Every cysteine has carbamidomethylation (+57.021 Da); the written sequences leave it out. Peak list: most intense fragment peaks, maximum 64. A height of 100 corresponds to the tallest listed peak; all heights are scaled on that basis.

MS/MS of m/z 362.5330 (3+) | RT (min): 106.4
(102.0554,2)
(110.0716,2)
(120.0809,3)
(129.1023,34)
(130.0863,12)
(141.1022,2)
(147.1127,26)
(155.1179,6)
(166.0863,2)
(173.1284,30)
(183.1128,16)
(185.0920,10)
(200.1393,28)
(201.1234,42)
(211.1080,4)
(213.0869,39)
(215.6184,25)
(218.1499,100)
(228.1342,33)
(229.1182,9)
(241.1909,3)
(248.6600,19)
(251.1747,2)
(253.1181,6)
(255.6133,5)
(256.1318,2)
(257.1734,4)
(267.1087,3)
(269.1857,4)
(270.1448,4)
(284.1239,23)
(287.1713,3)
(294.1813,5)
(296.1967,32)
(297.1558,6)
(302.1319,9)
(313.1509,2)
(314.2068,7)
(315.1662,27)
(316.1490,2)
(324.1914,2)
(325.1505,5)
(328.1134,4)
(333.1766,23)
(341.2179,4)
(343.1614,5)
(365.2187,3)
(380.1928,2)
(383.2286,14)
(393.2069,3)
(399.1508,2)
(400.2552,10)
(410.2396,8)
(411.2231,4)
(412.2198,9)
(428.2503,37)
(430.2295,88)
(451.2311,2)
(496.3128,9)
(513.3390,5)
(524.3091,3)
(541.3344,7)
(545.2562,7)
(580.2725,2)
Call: LSLNIDPDAK
Reliability: 0.99
Close rivals: none
Calculated monoisotopic mass: 1084.5764 Da
Error: +0.7 ppm
Protein match: Endoplasmin (HSP90B1, P14625)
Location: 745-754
Observed mass: 1084.577 Da
Order taken from the database: L1-S2
Peaks accounted for:
y1-H2O	129.1023
y1-NH3	130.0863
y1	147.1127
a2	173.1284
b2-H2O	183.1128
internal DP-CO	185.0920
y2-H2O	200.1393
b2	201.1234
internal DP	213.0869
y4^2+	215.6184
y2	218.1499
internal LN	228.1342
internal ID	229.1182
internal PDA	284.1239
b3-H2O	296.1967
b3	314.2068
y3-H2O	315.1662
y3-NH3	316.1490
internal DPD	328.1134
y3	333.1766
internal LNI	341.2179
internal NID	343.1614
internal DPDA	399.1508
a4	400.2552
b4-H2O	410.2396
b4-NH3	411.2231
y4-H2O	412.2198
b4	428.2503
y4	430.2295
a5	513.3390
b5-NH3	524.3091
b5	541.3344
y5	545.2562

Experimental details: Source organism: Homo sapiens. Experimental condition: material: colorectal tissue, microdissected cells (FFPE); clinical group: normal mucosa. Protein digestion was performed with trypsin. Spectra were acquired by HCD fragmentation.